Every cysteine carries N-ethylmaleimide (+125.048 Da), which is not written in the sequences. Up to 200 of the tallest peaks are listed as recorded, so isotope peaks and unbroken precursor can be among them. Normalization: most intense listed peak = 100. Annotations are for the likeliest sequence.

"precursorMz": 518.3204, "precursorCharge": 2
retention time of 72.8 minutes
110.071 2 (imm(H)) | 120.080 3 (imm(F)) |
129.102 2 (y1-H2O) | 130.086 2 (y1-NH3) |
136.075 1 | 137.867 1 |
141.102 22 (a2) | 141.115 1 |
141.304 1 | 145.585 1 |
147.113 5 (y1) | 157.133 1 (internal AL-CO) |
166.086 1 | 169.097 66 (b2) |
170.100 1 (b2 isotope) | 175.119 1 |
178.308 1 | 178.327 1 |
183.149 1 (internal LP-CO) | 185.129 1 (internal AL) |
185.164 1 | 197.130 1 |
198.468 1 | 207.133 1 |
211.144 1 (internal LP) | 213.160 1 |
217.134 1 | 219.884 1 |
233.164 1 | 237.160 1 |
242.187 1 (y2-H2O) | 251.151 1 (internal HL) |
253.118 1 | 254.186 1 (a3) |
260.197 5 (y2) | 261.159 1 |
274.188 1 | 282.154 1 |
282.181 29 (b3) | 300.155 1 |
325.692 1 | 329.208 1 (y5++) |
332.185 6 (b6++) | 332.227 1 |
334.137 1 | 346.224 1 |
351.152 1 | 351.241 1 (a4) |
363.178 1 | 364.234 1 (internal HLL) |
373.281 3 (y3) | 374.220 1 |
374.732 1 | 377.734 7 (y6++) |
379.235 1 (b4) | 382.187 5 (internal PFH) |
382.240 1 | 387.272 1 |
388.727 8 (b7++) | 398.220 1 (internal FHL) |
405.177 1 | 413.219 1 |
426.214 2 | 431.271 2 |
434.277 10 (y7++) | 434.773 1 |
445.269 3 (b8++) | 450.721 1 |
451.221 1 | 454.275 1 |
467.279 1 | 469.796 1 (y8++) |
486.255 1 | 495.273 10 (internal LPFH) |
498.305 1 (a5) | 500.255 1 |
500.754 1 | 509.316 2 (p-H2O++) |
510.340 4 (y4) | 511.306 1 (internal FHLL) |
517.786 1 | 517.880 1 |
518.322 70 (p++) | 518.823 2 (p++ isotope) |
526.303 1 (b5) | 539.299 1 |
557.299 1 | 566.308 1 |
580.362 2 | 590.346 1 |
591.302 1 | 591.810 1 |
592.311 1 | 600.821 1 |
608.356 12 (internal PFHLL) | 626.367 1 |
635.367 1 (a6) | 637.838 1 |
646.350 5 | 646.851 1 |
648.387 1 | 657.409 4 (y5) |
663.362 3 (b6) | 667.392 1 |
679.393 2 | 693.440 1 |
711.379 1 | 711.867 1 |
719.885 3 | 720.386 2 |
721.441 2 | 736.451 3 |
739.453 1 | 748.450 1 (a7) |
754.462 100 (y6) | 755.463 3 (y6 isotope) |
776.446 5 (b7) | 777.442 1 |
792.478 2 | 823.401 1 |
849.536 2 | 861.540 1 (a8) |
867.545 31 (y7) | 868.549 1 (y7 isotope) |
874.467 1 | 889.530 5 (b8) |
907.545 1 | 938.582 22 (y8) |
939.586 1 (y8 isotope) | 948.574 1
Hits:
1. PALPFHLLK (99%)
Molecular formula: C52H82N12O10
Monoisotopic mass: 1034.6277 Da
Precursor mass error: -1.4 ppm
Explained intensity: 88%
Bonds covered: 8 of 8
Stretches of unproven order: none

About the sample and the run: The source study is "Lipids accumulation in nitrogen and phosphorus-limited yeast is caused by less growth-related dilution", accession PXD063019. Organisms in this study: Yarrowia lipolytica and Rhodotorula toruloides. Proteins were digested with trypsin. The method of fragmentation was HCD.